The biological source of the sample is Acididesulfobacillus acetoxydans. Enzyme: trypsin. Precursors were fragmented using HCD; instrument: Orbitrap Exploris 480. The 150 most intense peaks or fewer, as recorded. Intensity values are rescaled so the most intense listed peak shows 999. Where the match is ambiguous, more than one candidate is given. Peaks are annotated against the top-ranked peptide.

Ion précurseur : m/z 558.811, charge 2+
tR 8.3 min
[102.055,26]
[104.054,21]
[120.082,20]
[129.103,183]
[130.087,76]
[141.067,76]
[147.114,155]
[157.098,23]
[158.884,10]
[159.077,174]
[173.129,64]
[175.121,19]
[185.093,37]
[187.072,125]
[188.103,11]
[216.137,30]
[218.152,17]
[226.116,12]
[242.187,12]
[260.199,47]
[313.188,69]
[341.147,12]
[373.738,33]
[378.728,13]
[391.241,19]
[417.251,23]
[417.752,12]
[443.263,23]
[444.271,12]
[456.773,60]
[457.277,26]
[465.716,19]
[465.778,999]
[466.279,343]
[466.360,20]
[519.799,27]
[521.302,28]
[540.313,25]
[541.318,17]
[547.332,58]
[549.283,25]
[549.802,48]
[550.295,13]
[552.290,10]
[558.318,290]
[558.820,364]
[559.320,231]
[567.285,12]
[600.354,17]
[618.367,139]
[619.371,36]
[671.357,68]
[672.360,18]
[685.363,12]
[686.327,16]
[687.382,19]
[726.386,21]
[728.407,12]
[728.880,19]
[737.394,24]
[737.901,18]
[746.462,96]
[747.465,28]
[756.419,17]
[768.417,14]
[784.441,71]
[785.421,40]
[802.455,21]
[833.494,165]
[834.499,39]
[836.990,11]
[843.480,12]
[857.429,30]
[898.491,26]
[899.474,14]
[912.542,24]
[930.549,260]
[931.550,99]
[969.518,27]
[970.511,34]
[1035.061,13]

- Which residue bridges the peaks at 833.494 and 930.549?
  The residue mass of proline (P) is 97.053, which matches the gap of 97.055.

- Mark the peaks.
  [(147.114, "y1+ +K"), (260.199, "y2+ +L"), (391.241, "y3+ +M"), (547.332, "y5+ +GV"), (618.367, "y6+ +A"), (746.462, "y7+ +K"), (373.738, "y7++"), (833.494, "y8+ +S"), (417.251, "y8++"), (930.549, "y9+ +P"), (465.778, "y9++"), (187.072, "b2+ +GE"), (726.386, "b8+"), (857.429, "b9+ +M"), (970.511, "b10+ +L"), (129.103, "y1-H2O+"), (130.087, "y1-NH3+"), (242.187, "y2-H2O+"), (912.542, "y9-H2O+"), (456.773, "y9-H2O++"), (521.302, "y10-H2O++"), (159.077, "a2+"), (549.802, "precursor-H2O++"), (550.295, "precursor-NH3++"), (157.098, "int. GV"), (185.093, "int. PS"), (216.137, "int. SK"), (313.188, "int. PSK"), (540.313, "int. PSKAGV"), (102.055, "immonium E"), (104.054, "immonium M"), (417.752, "y8++ isotope"), (457.277, "y9-H2O++ isotope"), (466.279, "y9++ isotope"), (541.318, "int. PSKAGV isotope"), (619.371, "y6+ isotope"), (747.465, "y7+ isotope"), (834.499, "y8+ isotope"), (931.550, "y9+ isotope")]

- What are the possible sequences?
    GEPSKAGVMLK - very high